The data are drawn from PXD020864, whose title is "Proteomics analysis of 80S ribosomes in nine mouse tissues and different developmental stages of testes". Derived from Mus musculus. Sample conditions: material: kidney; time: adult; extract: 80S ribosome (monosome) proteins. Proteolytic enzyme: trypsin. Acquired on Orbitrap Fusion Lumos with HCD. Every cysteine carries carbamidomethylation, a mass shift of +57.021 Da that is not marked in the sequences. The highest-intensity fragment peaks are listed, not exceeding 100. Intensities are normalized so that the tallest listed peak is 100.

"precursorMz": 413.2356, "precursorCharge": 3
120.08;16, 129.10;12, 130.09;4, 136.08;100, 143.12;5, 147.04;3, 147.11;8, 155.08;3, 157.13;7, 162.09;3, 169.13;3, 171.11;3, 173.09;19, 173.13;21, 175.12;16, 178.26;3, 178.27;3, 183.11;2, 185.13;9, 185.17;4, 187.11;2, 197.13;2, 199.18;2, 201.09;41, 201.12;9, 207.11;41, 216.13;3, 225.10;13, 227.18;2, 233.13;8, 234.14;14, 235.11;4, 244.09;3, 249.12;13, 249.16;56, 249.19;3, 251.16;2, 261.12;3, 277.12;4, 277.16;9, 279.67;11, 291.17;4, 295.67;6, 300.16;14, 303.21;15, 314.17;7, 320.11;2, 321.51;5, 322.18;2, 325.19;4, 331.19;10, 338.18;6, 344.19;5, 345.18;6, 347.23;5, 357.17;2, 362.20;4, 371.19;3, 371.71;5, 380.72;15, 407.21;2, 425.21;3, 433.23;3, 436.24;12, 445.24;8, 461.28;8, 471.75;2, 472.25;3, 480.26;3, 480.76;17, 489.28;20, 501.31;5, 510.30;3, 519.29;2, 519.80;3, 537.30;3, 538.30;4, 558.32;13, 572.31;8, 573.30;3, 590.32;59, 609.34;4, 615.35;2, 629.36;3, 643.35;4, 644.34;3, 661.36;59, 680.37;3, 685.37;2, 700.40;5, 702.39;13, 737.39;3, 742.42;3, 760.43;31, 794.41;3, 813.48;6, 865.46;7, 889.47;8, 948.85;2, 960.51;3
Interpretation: SLSHLAAPVQSK, probability 0.99
Modifications: none
Error: +1.9 ppm
Explained intensity: 19%
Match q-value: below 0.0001
From protein: Golgin subfamily A member 2 (Golga2, Q921M4)
Neutral mass: 1236.685 Da
Stretches of unproven order: S1-L2, S3-H4
Ions assigned: y1 147.11 | y2 234.14 | y3 362.20 | y4 461.28 | y5 558.32 | y5++ 279.67 | y6 629.36 | y7 700.40 | y8 813.48 | y10++ 519.29 | b2 201.12 | b4 425.21 | b5 538.30 | b6 609.34 | b7 680.37 | y1-H2O 129.10 | y1-NH3 130.09 | y2-H2O 216.13 | y3-H2O 344.19 | y3-NH3 345.18 | y3-NH3++ 173.09 | b2-H2O 183.11 | b4-H2O 407.21 | b11-H2O++ 537.30 | a2 173.13 | a5 510.30
Further peaks fit a co-eluting peptide: YLAEVATGEKR/3 at m/z 412.89, with y1 175.12 | b2 277.16 | y2 303.21 | y4 489.28 | y5 590.32 | y6 661.36 | y7 760.43 | y8 889.47 | y9 960.51